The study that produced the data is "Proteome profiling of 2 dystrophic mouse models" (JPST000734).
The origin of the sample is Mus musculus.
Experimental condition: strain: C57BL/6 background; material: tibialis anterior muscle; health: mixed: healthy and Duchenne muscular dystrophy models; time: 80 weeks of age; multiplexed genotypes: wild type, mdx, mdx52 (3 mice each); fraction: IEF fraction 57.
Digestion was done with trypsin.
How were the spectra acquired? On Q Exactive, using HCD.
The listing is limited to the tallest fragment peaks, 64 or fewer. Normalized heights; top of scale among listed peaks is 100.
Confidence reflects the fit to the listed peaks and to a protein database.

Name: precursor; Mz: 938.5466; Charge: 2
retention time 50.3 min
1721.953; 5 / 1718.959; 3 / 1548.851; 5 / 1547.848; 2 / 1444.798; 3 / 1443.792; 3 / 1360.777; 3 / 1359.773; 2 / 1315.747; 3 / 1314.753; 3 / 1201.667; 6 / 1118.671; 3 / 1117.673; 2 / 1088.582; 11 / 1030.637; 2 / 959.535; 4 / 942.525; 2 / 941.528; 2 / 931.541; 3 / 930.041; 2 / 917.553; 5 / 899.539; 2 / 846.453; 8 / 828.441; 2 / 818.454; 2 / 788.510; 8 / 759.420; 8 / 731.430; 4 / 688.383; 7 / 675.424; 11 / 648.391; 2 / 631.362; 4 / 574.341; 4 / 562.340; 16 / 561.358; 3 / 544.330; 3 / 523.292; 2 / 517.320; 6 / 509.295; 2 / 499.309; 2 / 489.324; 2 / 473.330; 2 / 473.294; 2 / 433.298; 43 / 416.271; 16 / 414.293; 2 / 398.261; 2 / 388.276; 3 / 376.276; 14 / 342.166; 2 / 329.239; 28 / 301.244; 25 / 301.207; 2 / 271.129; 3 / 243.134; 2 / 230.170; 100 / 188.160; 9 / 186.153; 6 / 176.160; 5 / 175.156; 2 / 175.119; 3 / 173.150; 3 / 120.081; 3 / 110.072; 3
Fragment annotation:
whole tag 230.170
internal-LE 243.134
a1 301.244
b1 329.239
y1 376.276
a2 388.276
b2-H2O 398.261
b2 416.271
y2 433.298
a3 489.324
b3-H2O 499.309
b3 517.320
y3-H2O 544.330
y3 562.340
b4 574.341
b5 631.362
y4 675.424
b6 688.383
a7 731.430
b7 759.420
y5 788.510
a8 818.454
b8-H2O 828.441
b8 846.453
y6-H2O 899.539
y6 917.553
a9 931.541
b9-H2O 941.528
b9-H2O 13C 942.525
b9 959.535
y7 1030.637
b10 1088.582
y8 1117.673
b11 1201.667
b12 1314.753
b12 13C 1315.747
y12 1359.773
y12 13C 1360.777
b13 1443.792
b13 13C 1444.798
y14 1547.848
Top candidate: [+229.1629]-VSTGGGASLELLEGK[+229.1629] (prob. 0.99)
Share of listed intensity explained: 84% | Backbone bonds with an ion: 14 of 14 | Measured neutral mass: 1875.079 Da | Termini: one end was not made by the enzyme